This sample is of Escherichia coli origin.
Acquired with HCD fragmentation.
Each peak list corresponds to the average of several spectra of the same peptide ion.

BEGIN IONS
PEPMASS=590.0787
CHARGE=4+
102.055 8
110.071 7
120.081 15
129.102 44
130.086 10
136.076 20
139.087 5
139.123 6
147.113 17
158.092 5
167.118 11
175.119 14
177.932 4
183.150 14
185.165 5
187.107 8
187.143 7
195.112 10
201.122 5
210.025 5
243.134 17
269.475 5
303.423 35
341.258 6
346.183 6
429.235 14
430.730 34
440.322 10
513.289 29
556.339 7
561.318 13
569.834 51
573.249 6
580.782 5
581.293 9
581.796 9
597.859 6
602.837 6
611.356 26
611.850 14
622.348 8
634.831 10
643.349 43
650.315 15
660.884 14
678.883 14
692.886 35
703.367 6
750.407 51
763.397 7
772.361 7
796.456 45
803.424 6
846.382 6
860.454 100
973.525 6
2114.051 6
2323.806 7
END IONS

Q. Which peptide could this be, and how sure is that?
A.
1. KVLVNDKGGNLM(ox)VLPLDQM(ox)LK [confident, 99%]

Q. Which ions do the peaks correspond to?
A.
y7 860.454
b11++ 569.834
y7-CH4SO 796.456
y1-H2O 129.102
b12++ 643.349
b13++ 692.886
y7++ 430.730
b10++ 513.289
y1 147.113
y5 650.315
b12+++ 429.235
b11-NH3++ 561.318
b12-NH3++ 634.831
b4 440.322
y1-NH3 130.086
y6 763.397
b3 341.258